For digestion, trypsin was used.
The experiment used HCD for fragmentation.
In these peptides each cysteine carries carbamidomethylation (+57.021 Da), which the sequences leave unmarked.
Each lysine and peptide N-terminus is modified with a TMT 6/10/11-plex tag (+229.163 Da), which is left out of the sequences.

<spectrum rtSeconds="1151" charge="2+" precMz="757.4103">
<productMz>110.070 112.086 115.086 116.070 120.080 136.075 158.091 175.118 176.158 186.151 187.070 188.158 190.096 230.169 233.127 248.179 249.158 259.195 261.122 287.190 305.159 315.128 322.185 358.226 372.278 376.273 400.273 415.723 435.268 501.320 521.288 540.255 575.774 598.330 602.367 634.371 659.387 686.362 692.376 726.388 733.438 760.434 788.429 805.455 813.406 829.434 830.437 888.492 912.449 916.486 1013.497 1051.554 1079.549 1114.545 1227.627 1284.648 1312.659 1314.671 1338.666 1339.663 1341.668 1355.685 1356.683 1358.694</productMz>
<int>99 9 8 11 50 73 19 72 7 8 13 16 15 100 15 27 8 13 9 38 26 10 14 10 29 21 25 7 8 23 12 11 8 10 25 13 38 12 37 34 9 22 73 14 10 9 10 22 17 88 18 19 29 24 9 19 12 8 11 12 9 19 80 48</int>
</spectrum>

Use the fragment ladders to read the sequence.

Charge 2+ and m/z 757.4103 put the neutral mass of the precursor at 1512.806 Da.

Series: y; read from: C-terminus; start: water plus a proton (19.018):
y1 175.118: +156.100 = R
y2 322.185: +147.067 = F
y3 435.268: +113.083 = L/I
y4 598.330: +163.062 = Y
y5 726.388: +128.058 = Q
y? 912.449: +186.061 = possibly W, or A + D, or E + G (order not shown)
y? 1013.497: +101.048 = T
y? 1114.545: +101.048 = T
y? 1227.627: +113.082 = L/I
Last y ion to MH+: 286.19 = G with the terminal +229.16

b ions, from the N-terminus, starting at a proton (1.007):
b1 287.190: +286.183 = G with the terminal +229.16
b2 400.273: +113.083 = L/I
b3 501.320: +101.047 = T
b4 602.367: +101.047 = T
b5 659.387: +57.020 = G
b6 788.429: +129.042 = E
b7 916.486: +128.057 = Q
b8 1079.549: +163.063 = Y
Going from the last b ion to the whole peptide (MH+ minus water): 416.25 = a stretch of undetermined residues

The sequence assigned to this spectrum is GLTTGEQYIFR, and its computed mass is 1512.814 Da. Note that the steps do not separate L from I.

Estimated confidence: near certain, 99%
What each peak is:
112.086,immonium R-NH3
120.080,immonium F
136.075,immonium Y
158.091,y1-NH3
175.118,y1
187.070,internal GE
230.169,cleaved tag
259.195,a1
287.190,b1
305.159,y2-NH3
315.128,internal GEQ
322.185,y2
372.278,a2
400.273,b2
435.268,y3
501.320,b3
598.330,y4
602.367,b4
659.387,b5
726.388,y5
760.434,a6
788.429,b6
888.492,a7
912.449,y7
916.486,b7
1013.497,y8
1051.554,a8
1079.549,b8
1114.545,y9
1227.627,y10